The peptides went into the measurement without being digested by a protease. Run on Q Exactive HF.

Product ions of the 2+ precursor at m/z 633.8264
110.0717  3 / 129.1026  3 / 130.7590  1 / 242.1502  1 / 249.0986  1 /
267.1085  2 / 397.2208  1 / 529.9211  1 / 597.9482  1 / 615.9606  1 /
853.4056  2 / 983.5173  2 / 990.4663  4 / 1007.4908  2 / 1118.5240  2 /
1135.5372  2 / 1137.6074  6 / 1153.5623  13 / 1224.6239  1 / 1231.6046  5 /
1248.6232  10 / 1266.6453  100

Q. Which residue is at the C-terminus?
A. The residue is leucine or isoleucine (L/I).

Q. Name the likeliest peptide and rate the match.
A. EHYRRQHQL
Estimated confidence: 99%

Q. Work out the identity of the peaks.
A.
y3 397.2208
y8 1137.6074
b2 267.1085
b7 1007.4908
b8 1135.5372
y2-H2O 242.1502
y7-NH3 983.5173
b2-H2O 249.0986
b6-NH3 853.4056
b7-NH3 990.4663
b8-NH3 1118.5240
precursor 1266.6453
immonium H 110.0717

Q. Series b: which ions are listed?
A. b2, b7 and b8.

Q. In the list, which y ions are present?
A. y3 and y8.

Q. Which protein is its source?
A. Piezo-type mechanosensitive ion channel component 1 (PIEZO1, Q92508), residues 950 to 958.

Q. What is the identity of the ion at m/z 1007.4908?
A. The annotation at m/z 1007.4908 is b7, which stands for the first 7 residues (EHYRRQH), charge 1+.